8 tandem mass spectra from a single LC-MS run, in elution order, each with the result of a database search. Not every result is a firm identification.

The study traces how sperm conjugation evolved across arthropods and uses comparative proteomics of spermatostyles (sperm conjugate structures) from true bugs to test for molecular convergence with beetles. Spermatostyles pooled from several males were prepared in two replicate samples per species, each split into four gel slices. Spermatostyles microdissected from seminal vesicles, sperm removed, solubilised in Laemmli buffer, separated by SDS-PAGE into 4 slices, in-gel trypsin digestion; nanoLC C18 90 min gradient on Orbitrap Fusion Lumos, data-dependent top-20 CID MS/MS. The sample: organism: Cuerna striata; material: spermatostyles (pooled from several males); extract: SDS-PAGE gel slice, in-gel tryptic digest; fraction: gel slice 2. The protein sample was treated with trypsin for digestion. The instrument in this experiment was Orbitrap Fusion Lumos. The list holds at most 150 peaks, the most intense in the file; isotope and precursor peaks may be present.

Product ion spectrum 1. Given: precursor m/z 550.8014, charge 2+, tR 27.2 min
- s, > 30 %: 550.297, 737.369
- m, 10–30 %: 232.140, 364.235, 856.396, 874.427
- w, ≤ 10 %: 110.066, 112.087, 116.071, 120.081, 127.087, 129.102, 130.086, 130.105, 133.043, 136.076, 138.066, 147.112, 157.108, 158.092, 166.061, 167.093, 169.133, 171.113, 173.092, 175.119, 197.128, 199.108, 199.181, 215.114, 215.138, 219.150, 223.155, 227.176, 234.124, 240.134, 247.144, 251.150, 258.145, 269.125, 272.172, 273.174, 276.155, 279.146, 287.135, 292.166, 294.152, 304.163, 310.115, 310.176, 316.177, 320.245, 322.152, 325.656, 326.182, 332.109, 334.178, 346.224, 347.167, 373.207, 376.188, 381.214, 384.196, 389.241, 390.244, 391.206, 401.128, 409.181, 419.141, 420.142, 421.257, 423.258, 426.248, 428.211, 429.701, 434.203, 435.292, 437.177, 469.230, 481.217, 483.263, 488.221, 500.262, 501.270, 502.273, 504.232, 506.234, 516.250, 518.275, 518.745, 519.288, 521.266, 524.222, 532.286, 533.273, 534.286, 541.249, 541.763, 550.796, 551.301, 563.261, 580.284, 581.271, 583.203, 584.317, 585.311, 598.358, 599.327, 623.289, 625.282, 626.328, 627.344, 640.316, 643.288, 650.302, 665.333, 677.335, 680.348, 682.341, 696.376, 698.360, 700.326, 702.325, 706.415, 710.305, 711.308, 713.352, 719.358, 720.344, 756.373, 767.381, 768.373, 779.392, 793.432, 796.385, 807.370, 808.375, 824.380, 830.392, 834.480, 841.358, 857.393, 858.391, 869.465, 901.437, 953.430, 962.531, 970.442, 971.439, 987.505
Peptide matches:
1. ILHPVH[Carbamidomethyl]DGR [0.75]
Marked peaks:
112.087 → imm R-17
157.108 → y1-18
158.092 → y1-17
169.133 → internal PV-28
175.119 → y1
197.128 → internal PV
199.181 → a2
215.114 → y2-17
223.155 → internal LH-28
227.176 → b2
232.140 → y2
251.150 → internal LH
310.115 → internal H[Carbamidomethyl]D
346.224 → b3-18
347.167 → y3
364.235 → b3
391.206 → internal PVH[Carbamidomethyl]
409.181 → internal VH[Carbamidomethyl]D
506.234 → internal PVH[Carbamidomethyl]D
524.222 → y4-17
541.249 → y4
563.261 → internal PVH[Carbamidomethyl]DG
623.289 → y5-17
640.316 → y5
719.358 → y6-18
720.344 → y6-17
737.369 → y6
869.465 → b7
874.427 → y7
987.505 → y8

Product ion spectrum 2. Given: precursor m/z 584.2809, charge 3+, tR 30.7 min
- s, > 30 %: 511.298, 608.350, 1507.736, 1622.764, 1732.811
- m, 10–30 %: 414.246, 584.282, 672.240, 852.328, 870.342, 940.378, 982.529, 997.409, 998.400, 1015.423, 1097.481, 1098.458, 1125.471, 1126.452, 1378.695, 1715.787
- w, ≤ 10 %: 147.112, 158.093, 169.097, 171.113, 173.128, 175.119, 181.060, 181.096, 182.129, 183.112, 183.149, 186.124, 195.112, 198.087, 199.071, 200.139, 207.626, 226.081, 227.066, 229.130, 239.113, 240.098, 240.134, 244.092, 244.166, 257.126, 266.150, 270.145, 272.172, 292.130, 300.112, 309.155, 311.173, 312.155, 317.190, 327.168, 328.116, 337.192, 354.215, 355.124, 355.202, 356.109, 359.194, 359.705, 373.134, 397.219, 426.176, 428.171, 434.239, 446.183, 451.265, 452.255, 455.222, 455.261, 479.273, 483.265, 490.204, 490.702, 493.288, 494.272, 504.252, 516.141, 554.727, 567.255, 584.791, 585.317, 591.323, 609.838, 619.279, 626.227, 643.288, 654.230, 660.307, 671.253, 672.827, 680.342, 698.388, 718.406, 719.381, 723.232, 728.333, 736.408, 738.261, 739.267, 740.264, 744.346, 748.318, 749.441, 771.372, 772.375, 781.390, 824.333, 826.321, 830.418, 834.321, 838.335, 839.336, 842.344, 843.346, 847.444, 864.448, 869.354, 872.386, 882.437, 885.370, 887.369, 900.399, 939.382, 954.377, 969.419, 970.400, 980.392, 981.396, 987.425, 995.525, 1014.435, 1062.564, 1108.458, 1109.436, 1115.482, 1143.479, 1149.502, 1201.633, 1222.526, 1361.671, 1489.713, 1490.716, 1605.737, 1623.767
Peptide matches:
1. QDEC[Carbamidomethyl]RPTQQPPPAAR [0.75]
Marked peaks:
158.093 → y1-17
169.097 → internal PA
175.119 → y1
195.112 → internal PP
207.626 → y4^2
226.081 → b2-18
227.066 → b2-17
229.130 → y2-17
240.134 → internal PAA
244.092 → b2
257.126 → internal QQ
266.150 → internal PPA
309.155 → internal PTQ-18
317.190 → y3
327.168 → internal PTQ
355.124 → b3-18
356.109 → b3-17
373.134 → b3
397.219 → y4-17
414.246 → y4
428.171 → internal EC[Carbamidomethyl]R-18
434.239 → internal PPPAA
446.183 → internal EC[Carbamidomethyl]R
455.222 → internal PTQQ
483.265 → y9^2
494.272 → y5-17
511.298 → y5
516.141 → b4-17
584.282 → p^3
591.323 → y6-17
608.350 → y6
609.838 → y11^2
671.253 → b5-18
672.240 → b5-17
719.381 → y7-17
736.408 → y7
847.444 → y8-17
869.354 → b7-18
870.342 → b7-17
887.369 → b7
987.425 → a8
997.409 → b8-18
998.400 → b8-17
1015.423 → b8
1062.564 → y10
1115.482 → a9
1125.471 → b9-18
1126.452 → b9-17
1143.479 → b9
1201.633 → y11-17
1222.526 → b10-18
1361.671 → y12-17
1378.695 → y12
1507.736 → y13
1605.737 → y14-17
1622.764 → y14
1623.767 → y14 13C

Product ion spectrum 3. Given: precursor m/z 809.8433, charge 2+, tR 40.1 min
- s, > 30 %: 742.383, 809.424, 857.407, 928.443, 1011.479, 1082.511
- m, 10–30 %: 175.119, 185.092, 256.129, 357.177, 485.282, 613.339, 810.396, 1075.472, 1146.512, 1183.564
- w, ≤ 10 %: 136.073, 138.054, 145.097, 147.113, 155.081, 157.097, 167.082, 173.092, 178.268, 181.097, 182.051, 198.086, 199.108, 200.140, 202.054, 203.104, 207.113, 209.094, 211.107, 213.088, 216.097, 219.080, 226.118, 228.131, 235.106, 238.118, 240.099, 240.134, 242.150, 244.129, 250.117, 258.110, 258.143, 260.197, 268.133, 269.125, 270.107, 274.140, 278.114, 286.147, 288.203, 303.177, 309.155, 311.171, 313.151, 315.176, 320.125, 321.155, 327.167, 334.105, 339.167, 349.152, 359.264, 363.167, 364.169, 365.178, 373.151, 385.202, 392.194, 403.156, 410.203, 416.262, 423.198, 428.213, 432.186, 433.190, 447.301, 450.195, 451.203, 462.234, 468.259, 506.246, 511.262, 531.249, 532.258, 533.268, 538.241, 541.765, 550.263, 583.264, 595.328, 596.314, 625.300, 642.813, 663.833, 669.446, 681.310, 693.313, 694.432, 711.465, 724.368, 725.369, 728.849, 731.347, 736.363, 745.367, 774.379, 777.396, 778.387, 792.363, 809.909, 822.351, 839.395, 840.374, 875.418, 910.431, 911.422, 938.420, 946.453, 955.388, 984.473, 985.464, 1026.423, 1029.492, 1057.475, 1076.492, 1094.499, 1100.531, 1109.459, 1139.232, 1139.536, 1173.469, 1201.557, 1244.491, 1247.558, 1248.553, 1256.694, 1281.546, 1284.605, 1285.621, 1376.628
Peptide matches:
1. ATTTAM[Oxidation]ADEQS[Phospho]LQR [0.99]
Intensity explained: 38%
Marked peaks:
145.097 → a2
155.081 → b2-18
173.092 → b2
175.119 → y1
185.092 → internal TT-18
203.104 → internal TT
219.080 → internal AM[Oxidation]
240.099 → internal EQ-18
242.150 → internal LQ
256.129 → b3-18
258.110 → internal EQ
274.140 → b3
286.147 → y2-17
303.177 → y2
320.125 → internal TAM[Oxidation]
334.105 → internal M[Oxidation]AD
357.177 → b4-18
416.262 → y3
428.213 → b5-18
485.282 → y4-98
538.241 → y9-98^2
583.264 → y4
613.339 → y5-98
693.313 → y5-18
742.383 → y6-98
822.351 → y6-18
857.407 → y7-98
928.443 → y8-98
955.388 → y7
1026.423 → y8
1075.472 → y9-98
1109.459 → y9-64
1146.512 → y10-98
1173.469 → y9
1244.491 → y10
1247.558 → y11-98
1248.553 → y11-98 13C
1281.546 → y11-64

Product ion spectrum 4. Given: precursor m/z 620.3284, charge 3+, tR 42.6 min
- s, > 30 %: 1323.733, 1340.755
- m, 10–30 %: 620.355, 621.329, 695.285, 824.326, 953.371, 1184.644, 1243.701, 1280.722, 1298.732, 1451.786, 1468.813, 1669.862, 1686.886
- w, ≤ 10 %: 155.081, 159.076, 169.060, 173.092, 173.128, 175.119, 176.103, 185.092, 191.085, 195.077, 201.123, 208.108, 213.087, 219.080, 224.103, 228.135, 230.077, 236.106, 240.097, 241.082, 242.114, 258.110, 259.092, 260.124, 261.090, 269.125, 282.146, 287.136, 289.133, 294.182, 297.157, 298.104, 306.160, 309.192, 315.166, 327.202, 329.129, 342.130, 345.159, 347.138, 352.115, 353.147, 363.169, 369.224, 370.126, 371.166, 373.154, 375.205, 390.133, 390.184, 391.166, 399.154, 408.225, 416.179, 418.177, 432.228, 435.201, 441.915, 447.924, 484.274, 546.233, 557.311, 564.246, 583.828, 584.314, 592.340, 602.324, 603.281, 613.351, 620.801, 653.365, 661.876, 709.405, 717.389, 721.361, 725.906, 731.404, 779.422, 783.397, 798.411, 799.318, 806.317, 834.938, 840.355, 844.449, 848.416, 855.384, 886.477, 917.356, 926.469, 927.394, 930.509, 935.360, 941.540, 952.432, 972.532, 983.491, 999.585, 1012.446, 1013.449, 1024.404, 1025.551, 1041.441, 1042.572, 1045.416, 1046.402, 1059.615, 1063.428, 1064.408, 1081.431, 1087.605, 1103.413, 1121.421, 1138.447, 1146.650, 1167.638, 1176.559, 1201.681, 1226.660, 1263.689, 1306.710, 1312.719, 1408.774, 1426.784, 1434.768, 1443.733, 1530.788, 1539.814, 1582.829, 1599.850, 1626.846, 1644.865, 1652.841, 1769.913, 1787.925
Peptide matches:
1. ATSMQPPSPPRPSRPPR [0.99]
Intensity explained: 49%
Marked peaks:
155.081 → b2-18
173.092 → b2
175.119 → y1
185.092 → internal PS
191.085 → internal SM-28
219.080 → internal SM
242.114 → b3-18
260.124 → b3
282.146 → internal PPS
329.129 → internal SMQ-18
347.138 → internal SMQ
363.169 → a4
369.224 → y3
373.154 → b4-18
391.166 → b4
613.351 → y11-18^2
661.876 → y12-18^2
709.405 → y6
725.906 → y13-18^2
834.938 → y15-18^2
1059.615 → y9
1146.650 → y10
1243.701 → y11
1323.733 → y12-17
1340.755 → y12
1451.786 → y13-17
1468.813 → y13
1582.829 → y14-17
1599.850 → y14
1669.862 → y15-17
1686.886 → y15
1769.913 → y16-18
1787.925 → y16

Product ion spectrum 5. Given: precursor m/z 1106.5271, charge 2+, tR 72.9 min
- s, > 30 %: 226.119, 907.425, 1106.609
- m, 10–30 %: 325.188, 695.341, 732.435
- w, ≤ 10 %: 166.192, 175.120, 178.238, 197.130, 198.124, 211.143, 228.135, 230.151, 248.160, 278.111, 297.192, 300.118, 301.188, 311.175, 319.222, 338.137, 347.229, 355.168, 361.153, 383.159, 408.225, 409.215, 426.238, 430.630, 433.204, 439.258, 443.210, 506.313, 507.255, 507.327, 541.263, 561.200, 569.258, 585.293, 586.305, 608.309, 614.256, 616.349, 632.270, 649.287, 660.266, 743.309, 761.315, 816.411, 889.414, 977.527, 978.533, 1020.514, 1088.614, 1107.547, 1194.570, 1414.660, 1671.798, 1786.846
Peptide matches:
1. PQVTN[Deamidated]GSLGYSSIPDSTC[Carbamidomethyl]VTK [0.90]
Intensity explained: 54%
Marked peaks:
198.124 → a2
211.143 → internal IP
226.119 → b2
228.135 → internal QV
230.151 → y2-18
248.160 → y2
297.192 → a3
300.118 → internal PDS
325.188 → b3
338.137 → internal YSS
347.229 → y3
361.153 → internal TC[Carbamidomethyl]V
408.225 → b4-18
409.215 → b4-17
426.238 → b4
507.255 → y4
541.263 → b5
561.200 → internal PDSTC[Carbamidomethyl]
608.309 → y5
660.266 → internal PDSTC[Carbamidomethyl]V
695.341 → y6
889.414 → y8-18
907.425 → y8
1020.514 → y9
1194.570 → y11
1414.660 → y13
1671.798 → y16
1786.846 → y17

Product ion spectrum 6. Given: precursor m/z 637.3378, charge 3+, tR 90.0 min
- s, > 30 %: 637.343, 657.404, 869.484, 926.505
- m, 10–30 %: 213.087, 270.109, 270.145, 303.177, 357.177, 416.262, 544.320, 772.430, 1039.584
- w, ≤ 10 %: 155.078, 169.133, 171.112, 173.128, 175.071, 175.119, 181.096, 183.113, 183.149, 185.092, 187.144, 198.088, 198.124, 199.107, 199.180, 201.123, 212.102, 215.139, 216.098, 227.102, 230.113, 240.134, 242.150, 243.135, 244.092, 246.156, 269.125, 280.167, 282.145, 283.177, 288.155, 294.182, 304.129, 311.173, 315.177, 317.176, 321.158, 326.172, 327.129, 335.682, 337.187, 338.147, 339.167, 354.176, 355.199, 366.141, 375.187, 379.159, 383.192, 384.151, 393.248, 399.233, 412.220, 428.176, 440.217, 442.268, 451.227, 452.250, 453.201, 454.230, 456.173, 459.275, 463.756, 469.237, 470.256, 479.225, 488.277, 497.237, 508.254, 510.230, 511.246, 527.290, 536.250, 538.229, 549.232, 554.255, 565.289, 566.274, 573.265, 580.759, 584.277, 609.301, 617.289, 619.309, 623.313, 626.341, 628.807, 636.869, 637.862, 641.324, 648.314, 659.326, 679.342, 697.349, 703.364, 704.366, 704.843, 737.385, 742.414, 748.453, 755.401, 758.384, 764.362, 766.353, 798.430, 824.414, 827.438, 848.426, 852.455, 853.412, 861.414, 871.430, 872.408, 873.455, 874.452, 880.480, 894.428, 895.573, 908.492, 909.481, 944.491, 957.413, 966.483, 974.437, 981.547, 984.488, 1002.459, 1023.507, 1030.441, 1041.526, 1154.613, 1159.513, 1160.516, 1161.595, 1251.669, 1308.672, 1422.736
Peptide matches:
1. SSISLGGGPDLGPDLQLGAR [0.99]
Intensity explained: 62%
Marked peaks:
171.112 → internal LG
173.128 → internal SI-28
175.071 → b2
175.119 → y1
183.113 → internal SI-18
185.092 → internal PD-28
201.123 → internal SI
212.102 → internal GGP
213.087 → internal PD
242.150 → internal LQ
246.156 → y2
269.125 → internal GGGP
270.109 → internal GPD
270.145 → b3-18
288.155 → b3
303.177 → y3
326.172 → internal PDL
327.129 → internal GGPD
357.177 → b4-18
375.187 → b4
383.192 → internal GPDL
399.233 → y4-17
416.262 → y4
454.230 → internal PDLQ
463.756 → y9^2
470.256 → b5-18
544.320 → y5
626.341 → y12^2
641.324 → b8-18
657.404 → y6
755.401 → y7-17
772.430 → y7
852.455 → y8-17
853.412 → b10-18
869.484 → y8
908.492 → y9-18
909.481 → y9-17
926.505 → y9
966.483 → b11-18
1023.507 → b12-18
1039.584 → y10
1041.526 → b12
1154.613 → y11
1251.669 → y12
1422.736 → y15

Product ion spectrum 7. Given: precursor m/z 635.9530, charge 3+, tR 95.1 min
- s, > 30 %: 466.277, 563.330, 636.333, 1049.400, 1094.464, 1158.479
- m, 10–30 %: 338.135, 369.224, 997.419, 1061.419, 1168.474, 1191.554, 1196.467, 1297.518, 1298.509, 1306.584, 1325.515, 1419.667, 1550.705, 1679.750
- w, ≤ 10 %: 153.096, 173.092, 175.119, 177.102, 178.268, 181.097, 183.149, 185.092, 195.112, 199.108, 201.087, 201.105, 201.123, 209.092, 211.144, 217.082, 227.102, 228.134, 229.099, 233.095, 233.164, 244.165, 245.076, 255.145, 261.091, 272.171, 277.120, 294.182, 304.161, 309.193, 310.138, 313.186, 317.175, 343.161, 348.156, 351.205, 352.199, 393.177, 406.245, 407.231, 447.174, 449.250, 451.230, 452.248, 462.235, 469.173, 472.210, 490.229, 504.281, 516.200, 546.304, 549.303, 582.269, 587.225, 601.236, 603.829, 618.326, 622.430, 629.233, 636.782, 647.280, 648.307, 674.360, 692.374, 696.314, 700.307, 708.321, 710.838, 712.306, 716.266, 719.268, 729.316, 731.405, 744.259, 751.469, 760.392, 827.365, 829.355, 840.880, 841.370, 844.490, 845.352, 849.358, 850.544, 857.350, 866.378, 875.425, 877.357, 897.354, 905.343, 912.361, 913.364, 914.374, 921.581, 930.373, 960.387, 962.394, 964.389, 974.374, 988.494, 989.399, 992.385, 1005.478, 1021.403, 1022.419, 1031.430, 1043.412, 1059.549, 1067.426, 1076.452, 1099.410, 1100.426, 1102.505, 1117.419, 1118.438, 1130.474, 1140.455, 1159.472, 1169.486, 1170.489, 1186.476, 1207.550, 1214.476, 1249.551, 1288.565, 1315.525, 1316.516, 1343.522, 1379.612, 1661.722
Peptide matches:
1. EPEMIDWSGFEPPPPR and a sodium ion in place of a proton (+21.982 Da), position not fixed by the fragments [0.90]
Marked peaks:
175.119 → y1
195.112 → internal PP
199.108 → a2
209.092 → b2-18
227.102 → b2
233.095 → internal EM-28
255.145 → y2-17
261.091 → internal EM
272.171 → y2
277.120 → internal FE
338.135 → b3-18
352.199 → y3-17
369.224 → y3
449.250 → y4-17
466.277 → y4
469.173 → b4-18
546.304 → y5-17
563.330 → y5
674.360 → y6-18
692.374 → y6
719.268 → b6-18
905.343 → b7-18
992.385 → b8-18
1049.400 → b9-18
1196.467 → b10-18
1214.476 → b10
1288.565 → y11-18
1306.584 → y11
1315.525 → a11
1325.515 → b11-18
1343.522 → b11
1419.667 → y12
1550.705 → y13
1679.750 → y14

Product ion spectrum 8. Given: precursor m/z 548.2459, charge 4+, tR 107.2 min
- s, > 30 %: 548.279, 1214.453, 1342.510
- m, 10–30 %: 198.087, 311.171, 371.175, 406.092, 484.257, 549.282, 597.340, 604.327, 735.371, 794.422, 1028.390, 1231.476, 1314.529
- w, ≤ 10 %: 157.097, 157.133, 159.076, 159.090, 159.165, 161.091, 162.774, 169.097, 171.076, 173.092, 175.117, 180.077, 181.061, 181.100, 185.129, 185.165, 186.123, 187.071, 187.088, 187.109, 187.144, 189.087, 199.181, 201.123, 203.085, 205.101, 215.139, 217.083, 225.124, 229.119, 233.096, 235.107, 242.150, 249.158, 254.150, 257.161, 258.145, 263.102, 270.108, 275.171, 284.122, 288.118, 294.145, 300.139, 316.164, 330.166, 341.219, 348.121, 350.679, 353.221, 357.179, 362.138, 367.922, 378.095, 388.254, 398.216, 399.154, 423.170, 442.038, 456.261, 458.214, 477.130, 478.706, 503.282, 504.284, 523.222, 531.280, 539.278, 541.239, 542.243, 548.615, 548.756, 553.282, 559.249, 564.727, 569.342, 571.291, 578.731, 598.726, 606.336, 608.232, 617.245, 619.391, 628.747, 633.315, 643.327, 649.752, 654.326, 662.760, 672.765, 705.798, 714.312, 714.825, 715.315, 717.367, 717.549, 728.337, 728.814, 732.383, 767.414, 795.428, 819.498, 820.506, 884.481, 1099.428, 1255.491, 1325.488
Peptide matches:
1. DAITMETLDADQIMTDIQK with a calcium ion in place of two protons (+37.947 Da); the site is not settled [0.90]
Marked peaks:
157.133 → internal AI-28
159.076 → a2
185.129 → internal AI
187.071 → b2
187.144 → internal IT-28
189.087 → internal TD-28
201.123 → internal DI-28
205.101 → internal TM-28
215.139 → internal IT
217.083 → internal TD
229.119 → internal DI
233.096 → internal TM
242.150 → internal QI
257.161 → y2-18
258.145 → y2-17
275.171 → y2
330.166 → internal TDI
348.121 → internal MTD
357.179 → internal DQI
362.138 → internal TME
388.254 → y3
503.282 → y4
504.284 → y4 13C
604.327 → y5
714.825 → y12^2
735.371 → y6
1028.390 → b9
1099.428 → b10
1214.453 → b11
1325.488 → b12-17
1342.510 → b12